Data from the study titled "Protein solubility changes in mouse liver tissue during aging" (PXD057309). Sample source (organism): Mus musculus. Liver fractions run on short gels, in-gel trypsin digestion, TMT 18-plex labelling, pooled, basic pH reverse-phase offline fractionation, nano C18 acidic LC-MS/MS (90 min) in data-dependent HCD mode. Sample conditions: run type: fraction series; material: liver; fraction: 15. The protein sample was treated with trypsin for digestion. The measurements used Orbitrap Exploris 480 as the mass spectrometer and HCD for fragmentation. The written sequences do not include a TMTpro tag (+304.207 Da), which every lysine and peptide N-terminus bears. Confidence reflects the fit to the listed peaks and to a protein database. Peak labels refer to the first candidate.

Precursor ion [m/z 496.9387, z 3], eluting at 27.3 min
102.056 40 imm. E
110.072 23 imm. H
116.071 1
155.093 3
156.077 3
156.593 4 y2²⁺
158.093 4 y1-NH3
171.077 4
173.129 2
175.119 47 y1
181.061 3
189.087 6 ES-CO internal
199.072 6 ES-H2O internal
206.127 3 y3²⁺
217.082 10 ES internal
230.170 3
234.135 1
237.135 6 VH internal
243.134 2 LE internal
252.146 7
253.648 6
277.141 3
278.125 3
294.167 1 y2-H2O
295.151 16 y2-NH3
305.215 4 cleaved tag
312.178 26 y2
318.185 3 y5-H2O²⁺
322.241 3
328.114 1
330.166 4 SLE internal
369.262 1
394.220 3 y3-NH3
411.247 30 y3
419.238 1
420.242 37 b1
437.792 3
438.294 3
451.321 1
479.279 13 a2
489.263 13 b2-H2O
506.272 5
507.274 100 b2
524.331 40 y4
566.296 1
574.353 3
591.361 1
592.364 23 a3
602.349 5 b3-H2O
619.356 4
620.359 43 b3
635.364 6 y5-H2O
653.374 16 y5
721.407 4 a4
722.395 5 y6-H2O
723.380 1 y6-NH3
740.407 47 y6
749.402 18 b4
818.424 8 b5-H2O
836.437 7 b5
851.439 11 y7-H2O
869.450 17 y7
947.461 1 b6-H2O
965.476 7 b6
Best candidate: DSLESELVHR
Estimated probability: 0.99
Intensity explained: 90%
Protein: Transport and Golgi organization protein 1 homolog (Mia3, Q8BI84)
Position in protein: 536-545
Measured neutral mass: 1487.794 Da